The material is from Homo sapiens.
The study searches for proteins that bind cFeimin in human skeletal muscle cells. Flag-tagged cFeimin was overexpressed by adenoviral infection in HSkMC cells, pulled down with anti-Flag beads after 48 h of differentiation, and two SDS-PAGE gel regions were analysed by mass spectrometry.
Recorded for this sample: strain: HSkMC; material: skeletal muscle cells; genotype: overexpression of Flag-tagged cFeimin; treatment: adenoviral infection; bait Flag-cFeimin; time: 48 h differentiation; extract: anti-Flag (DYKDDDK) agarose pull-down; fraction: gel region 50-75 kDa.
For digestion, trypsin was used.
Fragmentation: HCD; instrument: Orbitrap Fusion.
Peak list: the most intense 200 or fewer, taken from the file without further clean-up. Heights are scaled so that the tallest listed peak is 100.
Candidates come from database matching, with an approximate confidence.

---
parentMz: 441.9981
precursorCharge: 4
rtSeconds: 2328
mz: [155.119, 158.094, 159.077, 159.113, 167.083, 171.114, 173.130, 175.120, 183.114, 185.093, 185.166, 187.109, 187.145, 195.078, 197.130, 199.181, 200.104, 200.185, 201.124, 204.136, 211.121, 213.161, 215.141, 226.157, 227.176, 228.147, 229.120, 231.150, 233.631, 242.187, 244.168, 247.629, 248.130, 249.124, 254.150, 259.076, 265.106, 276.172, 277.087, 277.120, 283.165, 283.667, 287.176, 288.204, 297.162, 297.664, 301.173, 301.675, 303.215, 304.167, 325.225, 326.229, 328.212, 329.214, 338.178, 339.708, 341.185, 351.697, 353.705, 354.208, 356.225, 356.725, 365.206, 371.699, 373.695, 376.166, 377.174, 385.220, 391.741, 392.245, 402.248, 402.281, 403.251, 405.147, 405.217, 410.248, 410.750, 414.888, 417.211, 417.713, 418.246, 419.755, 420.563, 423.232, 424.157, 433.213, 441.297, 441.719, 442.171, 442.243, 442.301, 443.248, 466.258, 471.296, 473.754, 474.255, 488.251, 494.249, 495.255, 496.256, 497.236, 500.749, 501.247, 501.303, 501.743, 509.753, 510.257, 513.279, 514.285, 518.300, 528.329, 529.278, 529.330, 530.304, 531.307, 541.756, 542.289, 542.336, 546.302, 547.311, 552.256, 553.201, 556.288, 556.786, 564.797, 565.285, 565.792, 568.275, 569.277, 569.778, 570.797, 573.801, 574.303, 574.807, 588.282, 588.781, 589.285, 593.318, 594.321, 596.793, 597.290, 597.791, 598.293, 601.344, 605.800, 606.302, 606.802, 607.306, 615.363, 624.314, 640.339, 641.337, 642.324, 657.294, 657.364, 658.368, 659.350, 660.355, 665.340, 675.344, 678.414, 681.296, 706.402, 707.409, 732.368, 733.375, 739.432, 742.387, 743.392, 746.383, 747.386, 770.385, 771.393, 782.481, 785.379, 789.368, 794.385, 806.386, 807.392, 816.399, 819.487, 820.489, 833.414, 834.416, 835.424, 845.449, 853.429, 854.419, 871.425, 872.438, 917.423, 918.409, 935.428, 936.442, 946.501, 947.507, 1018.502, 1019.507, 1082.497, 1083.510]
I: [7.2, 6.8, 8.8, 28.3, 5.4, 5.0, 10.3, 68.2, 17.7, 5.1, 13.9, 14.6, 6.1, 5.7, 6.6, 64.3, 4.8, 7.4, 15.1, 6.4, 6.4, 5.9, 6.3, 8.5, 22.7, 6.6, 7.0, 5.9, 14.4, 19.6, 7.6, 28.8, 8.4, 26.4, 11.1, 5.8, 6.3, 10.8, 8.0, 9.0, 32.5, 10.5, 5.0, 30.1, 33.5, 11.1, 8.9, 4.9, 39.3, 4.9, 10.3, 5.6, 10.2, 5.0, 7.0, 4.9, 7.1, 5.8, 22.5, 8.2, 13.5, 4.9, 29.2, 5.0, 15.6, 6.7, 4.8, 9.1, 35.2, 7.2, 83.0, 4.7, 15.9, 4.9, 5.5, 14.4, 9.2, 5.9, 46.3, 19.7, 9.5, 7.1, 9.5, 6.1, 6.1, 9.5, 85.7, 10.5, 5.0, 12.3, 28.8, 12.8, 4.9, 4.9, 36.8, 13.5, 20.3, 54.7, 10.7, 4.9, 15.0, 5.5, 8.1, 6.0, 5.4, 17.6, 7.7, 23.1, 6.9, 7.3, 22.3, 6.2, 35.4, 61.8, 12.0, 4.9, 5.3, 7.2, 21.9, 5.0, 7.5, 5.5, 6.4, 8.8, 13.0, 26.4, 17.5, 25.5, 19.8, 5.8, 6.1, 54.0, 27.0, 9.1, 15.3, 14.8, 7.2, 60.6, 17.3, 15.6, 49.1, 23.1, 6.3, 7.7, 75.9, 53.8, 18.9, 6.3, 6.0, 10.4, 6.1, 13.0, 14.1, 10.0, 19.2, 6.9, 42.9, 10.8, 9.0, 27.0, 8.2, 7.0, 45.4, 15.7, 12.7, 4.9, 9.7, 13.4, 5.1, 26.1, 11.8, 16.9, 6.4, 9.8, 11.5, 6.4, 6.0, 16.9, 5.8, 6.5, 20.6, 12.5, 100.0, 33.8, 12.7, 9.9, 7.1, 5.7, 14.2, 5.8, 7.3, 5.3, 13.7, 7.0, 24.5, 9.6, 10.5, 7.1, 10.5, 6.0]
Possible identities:
1) ARHEVLLISAEQDKR, 99%
Mods: none
Chemical formula: C75H129N25O24
Theoretical neutral mass: 1763.9642 Da
Error: -0.5 ppm
Share of listed intensity explained: 32%
Bond coverage: 13 of 14
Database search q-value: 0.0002
Source protein: Vigilin (HDLBP, Q00341)
Location: 208-222
Protein's organism: Homo sapiens
Precursor neutral mass: 1763.963 Da
Order taken from the database: A1-R2
Peak labels: y1-NH3 = 158.094, y1 = 175.120, b2-NH3 = 211.121, b2 = 228.147, b4²⁺ = 247.629, b4²⁺+i = 248.130, b5²⁺ = 297.162, b5²⁺+i = 297.664, y2 = 303.215, y5²⁺ = 338.178, b6²⁺ = 353.705, b6²⁺+i = 354.208, b3 = 365.206, y6²⁺ = 373.695, b7²⁺ = 410.248, b7²⁺+i = 410.750, y7²⁺ = 417.211, y7²⁺+i = 417.713, y3 = 418.246, a4 = 466.258, y8²⁺ = 473.754, y8²⁺+i = 474.255, b4 = 494.249, b4+i = 495.255, b4+2i = 496.256, b9-H2O²⁺ = 501.303, y13³⁺ = 513.279, y4-NH3 = 529.278, y4 = 546.302, b5 = 593.318, b5+i = 594.321, b11-H2O²⁺ = 601.344, y5 = 675.344, b6 = 706.402, b6+i = 707.409, y6 = 746.383, y6+i = 747.386, b7 = 819.487, b7+i = 820.489, y7 = 833.414, y7+i = 834.416, y7+2i = 835.424, y8 = 946.501, y8+i = 947.507
Apparently also in the isolation window: IKFEM(ox)EQNLR (3+, m/z 441.90): b2 = 242.187, y2 = 288.204, y3 = 402.248, b4 = 518.300, y4 = 530.304, y5 = 659.350, b5 = 665.340, y6 = 806.386, y7 = 935.428, y8 = 1082.497